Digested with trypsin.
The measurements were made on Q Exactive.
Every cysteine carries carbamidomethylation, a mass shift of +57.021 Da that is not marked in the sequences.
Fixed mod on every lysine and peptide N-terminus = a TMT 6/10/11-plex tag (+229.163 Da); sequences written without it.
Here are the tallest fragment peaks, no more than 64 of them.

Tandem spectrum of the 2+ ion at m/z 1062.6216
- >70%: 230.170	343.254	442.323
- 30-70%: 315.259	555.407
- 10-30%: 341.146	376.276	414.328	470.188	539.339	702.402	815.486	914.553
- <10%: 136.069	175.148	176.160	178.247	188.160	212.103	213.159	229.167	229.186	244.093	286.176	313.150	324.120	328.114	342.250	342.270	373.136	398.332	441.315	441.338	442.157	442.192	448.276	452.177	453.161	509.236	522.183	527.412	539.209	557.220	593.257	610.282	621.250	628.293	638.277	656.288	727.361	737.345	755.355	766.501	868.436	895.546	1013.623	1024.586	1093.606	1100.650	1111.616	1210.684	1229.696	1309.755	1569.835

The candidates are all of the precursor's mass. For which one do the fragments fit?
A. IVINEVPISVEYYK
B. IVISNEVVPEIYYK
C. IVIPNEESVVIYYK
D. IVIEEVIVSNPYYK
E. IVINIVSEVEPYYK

The answer is C. b and y ions that find a matching peak: 7 for A, 9 for B, 18 for C, 7 for D and 7 for E.

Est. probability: 99%
Annotation: b2 at 442.323, b1 at 343.254, tag ion at 230.170, b3 at 555.407, a1 at 315.259, y3 at 702.402, internal-PNEE at 470.188, y2 at 539.339, y1 at 376.276, internal-PNE at 341.146, y4 at 815.486, a2 at 414.328, y5 at 914.553, a3 at 527.412, internal-PN at 212.103, internal-PNEES at 557.220, internal-PNEESV at 656.288, b8 at 1111.616, internal-NE at 244.093, b6 at 895.546, y7 at 1100.650, b5 at 766.501, b10 at 1309.755, y11 at 1569.835, b8-H2O at 1093.606, b9 at 1210.684, y6 at 1013.623, b7 at 1024.586, y8 at 1229.696, internal-NEE at 373.136, internal-SVV at 286.176, internal-VI at 213.159